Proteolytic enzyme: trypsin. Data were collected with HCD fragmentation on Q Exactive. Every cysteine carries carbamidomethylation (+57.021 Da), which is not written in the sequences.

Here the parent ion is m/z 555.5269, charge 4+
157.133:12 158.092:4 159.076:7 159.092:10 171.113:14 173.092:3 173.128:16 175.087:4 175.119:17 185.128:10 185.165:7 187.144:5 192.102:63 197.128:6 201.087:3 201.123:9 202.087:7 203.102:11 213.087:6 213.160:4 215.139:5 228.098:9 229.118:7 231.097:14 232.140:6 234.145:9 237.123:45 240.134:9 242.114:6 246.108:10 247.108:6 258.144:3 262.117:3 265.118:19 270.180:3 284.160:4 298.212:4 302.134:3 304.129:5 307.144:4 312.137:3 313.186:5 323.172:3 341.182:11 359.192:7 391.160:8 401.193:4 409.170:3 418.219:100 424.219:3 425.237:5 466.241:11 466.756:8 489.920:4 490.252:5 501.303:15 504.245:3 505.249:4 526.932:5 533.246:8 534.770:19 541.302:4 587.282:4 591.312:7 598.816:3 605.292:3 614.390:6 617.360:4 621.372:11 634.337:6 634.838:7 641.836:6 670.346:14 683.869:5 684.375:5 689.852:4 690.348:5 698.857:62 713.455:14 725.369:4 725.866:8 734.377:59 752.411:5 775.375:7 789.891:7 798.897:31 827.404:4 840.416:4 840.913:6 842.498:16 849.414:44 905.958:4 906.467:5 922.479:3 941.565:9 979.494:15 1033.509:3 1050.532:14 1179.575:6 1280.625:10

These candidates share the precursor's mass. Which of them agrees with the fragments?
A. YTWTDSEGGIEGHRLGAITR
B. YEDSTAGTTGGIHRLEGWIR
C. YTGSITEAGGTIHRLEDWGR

C
The counts of b and y ions that match are 3 for A, 2 for B and 18 for C.

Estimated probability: 0.99
Assigned peaks:
- 418.219: y3
- 698.857: y12^2
- 734.377: y13^2
- 237.123: a2
- 849.414: y15^2
- 798.897: y14^2
- 534.770: y8^2
- 265.118: b2
- 175.119: y1
- 173.128: internal-SI-28
- 670.346: y11^2
- 231.097: internal-TE
- 466.241: y7^2
- 203.102: internal-TE-28
- 159.092: immonium W
- 246.108: internal-TGS
- 228.098: internal-TGS-18
- 201.123: internal-SI
- 240.134: internal-GSI-18
- 533.246: y4
- 725.866: y13-17^2
- 391.160: b4-18
- 591.312: y9^2
- 159.076: internal-TG
- 789.891: y14-18^2
- 775.375: y6
- 359.192: internal-TGSI
- 641.836: y10^2
- 232.140: y2
- 213.087: internal-TE-18
- 197.128: internal-IT-18
- 840.913: y15-17^2
- 247.108: b2-18
- 187.144: internal-IT-28
- 215.139: internal-IT
- 690.348: y12-17^2
- 304.129: b3-18
- 906.467: y16^2 isotope
- 490.252: y13^3 isotope
- 689.852: y12-18^2
- 158.092: y1-17
- 489.920: y13^3
- 840.416: y15-18^2
- 401.193: y3-17
- 725.369: y13-18^2
- 905.958: y16^2
- 504.245: b5-18
- 258.144: internal-GSI
- 409.170: b4
- 605.292: b6-18
- 173.092: internal-EA-28
- 201.087: internal-EA
- 302.134: internal-TEA